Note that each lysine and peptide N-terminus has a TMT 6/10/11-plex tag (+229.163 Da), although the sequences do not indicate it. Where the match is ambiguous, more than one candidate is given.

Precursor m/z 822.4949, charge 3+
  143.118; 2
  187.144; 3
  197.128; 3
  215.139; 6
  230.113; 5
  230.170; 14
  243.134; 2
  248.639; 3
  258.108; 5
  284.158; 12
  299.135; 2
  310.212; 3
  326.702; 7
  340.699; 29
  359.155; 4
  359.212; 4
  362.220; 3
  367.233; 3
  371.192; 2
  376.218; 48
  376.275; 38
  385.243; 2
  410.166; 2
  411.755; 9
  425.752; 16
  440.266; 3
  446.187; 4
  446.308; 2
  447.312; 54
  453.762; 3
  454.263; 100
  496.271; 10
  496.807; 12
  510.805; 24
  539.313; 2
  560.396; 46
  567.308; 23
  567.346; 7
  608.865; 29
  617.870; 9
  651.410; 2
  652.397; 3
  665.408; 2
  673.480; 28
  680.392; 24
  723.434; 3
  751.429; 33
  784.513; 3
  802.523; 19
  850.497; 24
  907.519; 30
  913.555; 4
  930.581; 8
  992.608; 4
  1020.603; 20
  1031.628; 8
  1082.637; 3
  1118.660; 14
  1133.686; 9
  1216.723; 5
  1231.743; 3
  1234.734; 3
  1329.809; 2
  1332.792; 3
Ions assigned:
454.263	b7(2+)
447.312	y2
376.218	b5(2+)
560.396	y3
376.275	y1
751.429	b5
907.519	b7
608.865	b10-H2O(2+)
340.699	b4(2+)
673.480	y4
510.805	b8(2+)
850.497	b6
680.392	b4
567.308	b3
1020.603	b8
802.523	y5
425.752	b6(2+)
230.170	whole tag
1118.660	y8
284.158	b3(2+)
496.271	b2
1133.686	b9
617.870	b10(2+)
930.581	y6
1031.628	y7
567.346	b9(2+)
215.139	int LT
258.108	int QE
230.113	int TQ
1216.723	b10-H2O
992.608	a8
359.212	b1
446.187	int STQE
913.555	y6-NH3
359.155	int TQE
652.397	a4
187.144	int LT-CO
197.128	int LT-H2O
784.513	y5-H2O
1234.734	b10
723.434	a5
1332.792	y10
248.639	b2(2+)
1231.743	y9
539.313	a3
665.408	b11-H2O(2+)
385.243	int GLLT
1329.809	b11-H2O
243.134	int EI
371.192	int QEI
Rank 1: EHALAVGLLTLSTQEILAK
Confidence in the match: 0.99
Modified residues: only the fixed ones | Elemental formula: C106[13C]8H195N25[15N]2O32 | Share of listed intensity explained: 93% | From protein: Malignant T-cell-amplified sequence 1 homolog (MCTS1, Q9W445) | Measured neutral mass: 2464.463 Da | Order not shown by the fragments: none

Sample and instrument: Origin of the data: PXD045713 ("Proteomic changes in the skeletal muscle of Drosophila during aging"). Taxon: Drosophila melanogaster. Sample conditions: run type: fraction series; strain: w1118; material: thorax (skeletal muscle), male; mixed conditions: age 1 week and 8 weeks; fraction: 8. Enzyme: trypsin. The spectra come from Orbitrap Fusion, and fragmentation was by HCD.